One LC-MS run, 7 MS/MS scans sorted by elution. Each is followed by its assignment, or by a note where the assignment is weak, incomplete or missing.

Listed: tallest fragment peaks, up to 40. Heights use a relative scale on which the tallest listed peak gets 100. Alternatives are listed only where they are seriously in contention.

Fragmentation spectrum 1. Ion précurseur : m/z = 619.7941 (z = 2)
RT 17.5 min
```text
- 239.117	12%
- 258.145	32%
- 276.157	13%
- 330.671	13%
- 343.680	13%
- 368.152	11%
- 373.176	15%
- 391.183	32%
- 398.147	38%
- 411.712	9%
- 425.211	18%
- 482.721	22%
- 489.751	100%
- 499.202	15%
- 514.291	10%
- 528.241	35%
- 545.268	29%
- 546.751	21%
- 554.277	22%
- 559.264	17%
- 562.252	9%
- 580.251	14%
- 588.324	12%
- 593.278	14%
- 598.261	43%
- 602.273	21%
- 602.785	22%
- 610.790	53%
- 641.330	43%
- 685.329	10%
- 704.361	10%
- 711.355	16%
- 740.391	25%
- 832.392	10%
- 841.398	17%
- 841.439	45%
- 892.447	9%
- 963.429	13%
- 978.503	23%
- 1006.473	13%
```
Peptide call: MEHTVIHDEK
Confidence: almost certain
Alternatives: none
Formula: C52H83N15O18S | Theoretical neutral mass: 1237.5761 Da | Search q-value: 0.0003
Labelled peaks: y2 276.157, y3 391.183, y4 528.241, y5 641.330, y6 740.391, y7 841.439, y8 978.503, y8++ 489.751, y9++ 554.277, b3 398.147, b4 499.202, b5 598.261, b6 711.355, b8 963.429, b9++ 546.751, y2-H2O 258.145, y3-H2O 373.176, y9-H2O++ 545.268, b5-H2O 580.251, precursor-H2O++ 610.790

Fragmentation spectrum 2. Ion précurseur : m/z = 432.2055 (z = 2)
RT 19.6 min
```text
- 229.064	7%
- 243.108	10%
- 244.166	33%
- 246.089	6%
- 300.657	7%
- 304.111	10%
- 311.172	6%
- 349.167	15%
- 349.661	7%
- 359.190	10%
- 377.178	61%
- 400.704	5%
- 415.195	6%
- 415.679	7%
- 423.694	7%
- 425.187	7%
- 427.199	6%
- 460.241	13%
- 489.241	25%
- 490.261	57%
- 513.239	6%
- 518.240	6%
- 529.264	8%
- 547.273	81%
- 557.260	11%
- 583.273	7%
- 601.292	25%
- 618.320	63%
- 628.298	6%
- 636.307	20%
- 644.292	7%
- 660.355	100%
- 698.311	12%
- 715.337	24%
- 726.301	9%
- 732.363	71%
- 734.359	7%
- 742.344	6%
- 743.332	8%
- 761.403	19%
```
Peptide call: MNQLSDR
Confidence: almost certain
Alternatives: none
Formula: C33H58N12O13S | Theoretical neutral mass: 862.3967 Da | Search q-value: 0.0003
Labelled peaks: y3 377.178, y4 490.261, y5 618.320, y6 732.363, b2 246.089, y5-NH3 601.292, y5-H2O++ 300.657, y6-NH3 715.337, b2-NH3 229.064, precursor-NH3++ 423.694, int(NQ) 243.108
Another precursor seems to contribute: TTLSTDPK/2 at m/z 431.73, with y2 244.166, y3 359.190, y4 460.241, y5 547.273, y6 660.355, y7 761.403

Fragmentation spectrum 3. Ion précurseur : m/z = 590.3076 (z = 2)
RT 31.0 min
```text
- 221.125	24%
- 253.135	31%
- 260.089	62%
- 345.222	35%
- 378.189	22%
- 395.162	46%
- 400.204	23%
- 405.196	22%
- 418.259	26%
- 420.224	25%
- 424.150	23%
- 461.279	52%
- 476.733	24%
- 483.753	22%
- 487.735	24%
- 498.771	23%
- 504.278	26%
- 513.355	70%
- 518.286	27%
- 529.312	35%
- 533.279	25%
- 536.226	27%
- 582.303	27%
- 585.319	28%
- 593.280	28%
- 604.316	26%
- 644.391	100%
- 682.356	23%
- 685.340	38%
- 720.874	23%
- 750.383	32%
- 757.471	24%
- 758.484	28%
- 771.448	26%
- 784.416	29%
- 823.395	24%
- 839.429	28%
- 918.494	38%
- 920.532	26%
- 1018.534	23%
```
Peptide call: SGDYIMKPIR
Confidence: highly likely
Alternatives: none
Formula: C52H86N14O15S | Theoretical neutral mass: 1178.6118 Da | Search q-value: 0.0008
Labelled peaks: y4 513.355, y5 644.391, y6 757.471, y7 920.532, y8++ 518.286, b3 260.089, b5 536.226, y8-NH3 1018.534

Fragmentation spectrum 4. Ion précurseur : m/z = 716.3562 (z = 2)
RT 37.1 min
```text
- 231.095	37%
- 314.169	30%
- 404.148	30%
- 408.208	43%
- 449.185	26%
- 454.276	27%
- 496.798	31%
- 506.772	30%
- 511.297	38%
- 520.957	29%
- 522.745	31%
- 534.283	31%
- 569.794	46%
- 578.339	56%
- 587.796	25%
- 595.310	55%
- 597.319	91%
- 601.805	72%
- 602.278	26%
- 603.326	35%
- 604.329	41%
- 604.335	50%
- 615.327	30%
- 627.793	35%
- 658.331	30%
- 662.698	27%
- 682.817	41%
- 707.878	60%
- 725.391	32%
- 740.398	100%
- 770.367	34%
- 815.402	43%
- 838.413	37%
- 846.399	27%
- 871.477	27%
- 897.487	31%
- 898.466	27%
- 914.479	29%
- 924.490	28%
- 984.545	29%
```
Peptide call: VMAM[Oxidation]SGVYGPIYK
Confidence: about even
Alternatives: none
Labelled peaks: y6 740.398, b4 449.185

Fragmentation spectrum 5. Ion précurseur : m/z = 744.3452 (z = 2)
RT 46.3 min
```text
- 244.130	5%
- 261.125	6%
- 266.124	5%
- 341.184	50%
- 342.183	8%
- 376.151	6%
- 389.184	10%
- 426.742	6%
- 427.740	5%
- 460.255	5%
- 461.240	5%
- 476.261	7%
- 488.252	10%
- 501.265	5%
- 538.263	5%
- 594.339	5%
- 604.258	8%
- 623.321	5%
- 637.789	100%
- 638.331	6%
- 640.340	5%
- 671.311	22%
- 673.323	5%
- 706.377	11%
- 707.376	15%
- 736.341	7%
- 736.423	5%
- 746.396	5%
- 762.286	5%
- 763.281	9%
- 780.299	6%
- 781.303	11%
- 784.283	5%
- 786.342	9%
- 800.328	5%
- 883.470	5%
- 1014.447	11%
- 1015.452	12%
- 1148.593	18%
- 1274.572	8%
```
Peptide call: NVPYDLDFYEGR
Confidence: highly likely
Alternatives: none
Formula: C68H94N16O22 | Theoretical neutral mass: 1486.6729 Da | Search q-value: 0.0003
Labelled peaks: y5 671.311, y6 786.342, y8 1014.447, y10 1274.572, y10++ 637.789, int(PYD) 376.151, int(PYDLD) 604.258, y8 isotope 1015.452

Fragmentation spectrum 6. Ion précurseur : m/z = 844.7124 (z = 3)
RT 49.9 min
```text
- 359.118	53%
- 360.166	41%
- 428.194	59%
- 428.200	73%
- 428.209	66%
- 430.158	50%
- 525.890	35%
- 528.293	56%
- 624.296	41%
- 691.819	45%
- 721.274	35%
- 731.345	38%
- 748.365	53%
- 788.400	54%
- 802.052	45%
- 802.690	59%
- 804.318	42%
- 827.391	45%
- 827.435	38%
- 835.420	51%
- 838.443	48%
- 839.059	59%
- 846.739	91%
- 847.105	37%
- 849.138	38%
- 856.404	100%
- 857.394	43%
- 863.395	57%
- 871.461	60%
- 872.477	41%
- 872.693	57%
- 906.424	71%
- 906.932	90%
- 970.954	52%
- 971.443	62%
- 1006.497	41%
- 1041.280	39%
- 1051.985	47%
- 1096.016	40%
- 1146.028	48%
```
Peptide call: GADDAYQTGSALISFHM[Oxidation]PFNDMK
Confidence: more likely than not
Alternatives: GADDAYQTGSALISFHMPFNDM[Oxidation]K [less likely]
The peaks do not settle the modification site.
Labelled peaks, taking the likeliest candidate: y11++ 691.819, y12++ 748.365, y14++ 827.391, y16++ 906.424, y18++ 1051.985, b4 359.118, b5 430.158, b7 721.274, y8-CH4SO 971.443, b8-H2O 804.318, y16++ isotope 906.932

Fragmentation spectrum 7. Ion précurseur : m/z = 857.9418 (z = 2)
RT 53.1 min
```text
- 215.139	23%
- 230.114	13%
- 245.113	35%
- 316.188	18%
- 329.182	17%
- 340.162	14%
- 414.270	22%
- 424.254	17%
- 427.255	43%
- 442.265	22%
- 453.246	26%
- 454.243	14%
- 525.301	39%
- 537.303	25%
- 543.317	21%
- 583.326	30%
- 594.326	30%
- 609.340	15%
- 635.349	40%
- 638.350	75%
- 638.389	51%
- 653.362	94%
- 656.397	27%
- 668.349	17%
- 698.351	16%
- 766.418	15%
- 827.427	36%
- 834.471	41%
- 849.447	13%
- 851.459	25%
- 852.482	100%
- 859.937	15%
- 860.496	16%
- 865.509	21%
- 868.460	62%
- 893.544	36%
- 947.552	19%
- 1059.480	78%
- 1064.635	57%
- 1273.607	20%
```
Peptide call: GTIGITLPMTFDSSFK
Confidence: highly likely
Alternatives: none
Formula: C78H123N17O24S | Theoretical neutral mass: 1713.8648 Da | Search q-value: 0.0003
Labelled peaks: y9 1059.480, y11 1273.607, b4 329.182, b5 442.265, b6 543.317, b7 656.397, b5-H2O 424.254, b6-H2O 525.301, b7-H2O 638.389, a5 414.270

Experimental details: Derived from Phocaeicola dorei CL02T00C15. The study asks how Bacteroides species change Clostridioides difficile toxin expression in mixed biofilms. Proteomics compares Phocaeicola (Bacteroides) dorei biofilms grown alone with biofilms co-cultured with C. difficile, three biological replicates each. Conditions of this sample: strain: CL02T00C15; medium: SAB+ broth. enzyme=trypsin. What were the spectra measured on? timsTOF Pro.